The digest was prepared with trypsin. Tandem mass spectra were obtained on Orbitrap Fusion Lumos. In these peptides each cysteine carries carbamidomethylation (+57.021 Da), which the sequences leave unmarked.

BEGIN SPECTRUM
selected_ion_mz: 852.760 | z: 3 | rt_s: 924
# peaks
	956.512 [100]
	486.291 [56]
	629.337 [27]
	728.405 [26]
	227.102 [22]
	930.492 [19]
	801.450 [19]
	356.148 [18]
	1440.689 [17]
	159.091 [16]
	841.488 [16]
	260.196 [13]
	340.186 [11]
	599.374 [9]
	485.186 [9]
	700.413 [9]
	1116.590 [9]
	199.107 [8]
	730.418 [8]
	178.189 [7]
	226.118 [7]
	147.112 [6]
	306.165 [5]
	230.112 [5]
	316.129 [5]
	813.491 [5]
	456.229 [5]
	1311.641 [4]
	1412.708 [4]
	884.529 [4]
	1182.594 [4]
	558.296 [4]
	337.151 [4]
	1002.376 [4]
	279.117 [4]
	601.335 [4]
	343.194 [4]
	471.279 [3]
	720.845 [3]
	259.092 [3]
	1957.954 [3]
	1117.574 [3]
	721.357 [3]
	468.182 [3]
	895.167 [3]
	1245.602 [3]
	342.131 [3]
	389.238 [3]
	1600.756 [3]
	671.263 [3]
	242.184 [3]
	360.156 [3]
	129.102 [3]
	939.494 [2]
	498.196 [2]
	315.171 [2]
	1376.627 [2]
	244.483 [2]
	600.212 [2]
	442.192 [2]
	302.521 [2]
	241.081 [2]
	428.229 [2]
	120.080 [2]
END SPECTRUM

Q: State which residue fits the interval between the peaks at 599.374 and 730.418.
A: Gap: 131.044 | Match: methionine (M) | Residue mass: 131.040

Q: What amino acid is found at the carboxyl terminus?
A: Lysine (K)

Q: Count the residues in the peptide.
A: The peptide is 23 residues long.

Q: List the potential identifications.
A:
* RTAAASAVLDPEEEWEAMLPELK (secure)

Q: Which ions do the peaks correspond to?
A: 129.102 -> y1-H2O+; 147.112 -> y1+; 159.091 -> imm W; 199.107 -> PE-CO internal; 227.102 -> PE internal; 230.112 -> AAS internal; 241.081 -> EE-H2O internal; 242.184 -> y2-H2O+; 259.092 -> EE internal; 260.196 -> y2+; 306.165 -> b7-H2O++; 315.171 -> b7++; 316.129 -> EW internal; 340.186 -> LPE internal; 342.131 -> DPE internal; 389.238 -> y3+; 485.186 -> PEEE internal; 486.291 -> y4+; 558.296 -> b6+; 599.374 -> y5+; 601.335 -> a7+; 629.337 -> b7+; 671.263 -> PEEEW internal; 720.845 -> b14++; 728.405 -> b8+; 730.418 -> y6+; 801.450 -> y7+; 813.491 -> a9+; 841.488 -> b9+; 930.492 -> y8+; 939.494 -> b10-NH3+; 956.512 -> b10+; 1116.590 -> y9+; 1182.594 -> b12+; 1245.602 -> y10+; 1311.641 -> b13+; 1440.689 -> b14+; 1600.756 -> y13+